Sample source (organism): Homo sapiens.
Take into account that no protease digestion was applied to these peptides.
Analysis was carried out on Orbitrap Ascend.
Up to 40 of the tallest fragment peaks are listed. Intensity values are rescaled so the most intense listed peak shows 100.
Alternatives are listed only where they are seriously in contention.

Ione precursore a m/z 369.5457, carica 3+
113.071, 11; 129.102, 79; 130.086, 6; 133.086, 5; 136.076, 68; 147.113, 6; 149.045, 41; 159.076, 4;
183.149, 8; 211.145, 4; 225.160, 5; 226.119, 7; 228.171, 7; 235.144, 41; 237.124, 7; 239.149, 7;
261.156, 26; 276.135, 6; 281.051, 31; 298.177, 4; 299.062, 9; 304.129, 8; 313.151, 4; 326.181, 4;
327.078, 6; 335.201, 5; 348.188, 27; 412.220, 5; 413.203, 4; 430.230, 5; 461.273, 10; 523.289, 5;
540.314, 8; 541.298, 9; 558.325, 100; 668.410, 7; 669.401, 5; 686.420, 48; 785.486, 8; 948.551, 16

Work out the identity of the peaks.
129.102 is y1-18; 130.086 is y1-17; 136.076 is immonium Y; 147.113 is y1; 159.076 is b2; 183.149 is internal-PL-28; 211.145 is internal-PL; 228.171 is internal-VK; 261.156 is y2; 298.177 is internal-PLS; 304.129 is b3-18; 335.201 is y6-17^2+; 348.188 is y3; 412.220 is internal-PLSN; 461.273 is y4; 540.314 is y5-18; 541.298 is y5-17; 558.325 is y5; 668.410 is y6-18; 686.420 is y6; 785.486 is y7; 948.551 is y8

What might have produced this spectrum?
1) GTYVKPLSNK (very strong, 99%)

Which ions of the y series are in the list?
y1, y2, y3, y4, y5, y6, y7 and y8.

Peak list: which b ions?
b2.